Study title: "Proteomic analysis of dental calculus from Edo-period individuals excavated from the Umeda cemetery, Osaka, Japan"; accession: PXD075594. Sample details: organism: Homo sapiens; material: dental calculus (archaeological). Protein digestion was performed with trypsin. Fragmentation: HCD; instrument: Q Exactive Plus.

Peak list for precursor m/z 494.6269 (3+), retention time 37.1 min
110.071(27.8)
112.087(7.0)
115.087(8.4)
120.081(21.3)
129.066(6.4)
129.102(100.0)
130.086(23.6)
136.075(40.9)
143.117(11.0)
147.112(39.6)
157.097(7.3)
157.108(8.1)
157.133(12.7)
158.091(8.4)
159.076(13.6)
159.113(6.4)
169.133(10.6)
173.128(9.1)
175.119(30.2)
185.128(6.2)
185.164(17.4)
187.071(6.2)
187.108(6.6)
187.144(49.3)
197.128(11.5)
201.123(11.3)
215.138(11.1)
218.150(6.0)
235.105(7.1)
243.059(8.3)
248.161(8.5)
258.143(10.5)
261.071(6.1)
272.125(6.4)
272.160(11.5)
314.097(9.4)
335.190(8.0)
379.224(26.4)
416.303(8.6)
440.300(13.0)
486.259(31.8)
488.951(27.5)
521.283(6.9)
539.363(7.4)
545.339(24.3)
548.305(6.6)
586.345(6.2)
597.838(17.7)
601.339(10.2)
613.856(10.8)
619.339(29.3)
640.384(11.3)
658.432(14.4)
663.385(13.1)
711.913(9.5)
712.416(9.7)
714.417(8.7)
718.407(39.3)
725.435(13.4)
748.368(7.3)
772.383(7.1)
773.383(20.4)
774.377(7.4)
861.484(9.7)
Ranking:
  RVALVADRNAQIR (confidence 99%)
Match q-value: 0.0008
Precursor neutral mass: 1480.859 Da
Residues whose order the peaks leave open: A3-L4, A6-D7, N9-Q11
Peak identities: 175.119 y1+, 488.951 precursor-NH3+++, 379.224 y6++, 120.081 b2-NH3++, 597.838 b11++, 725.435 b7+, 663.385 y12++, 440.300 b4+, 613.856 y11++, 601.339 y5+, 158.091 y1-NH3+, 157.108 y1-H2O+, 539.363 b5+, 112.087 Imm-R-NH3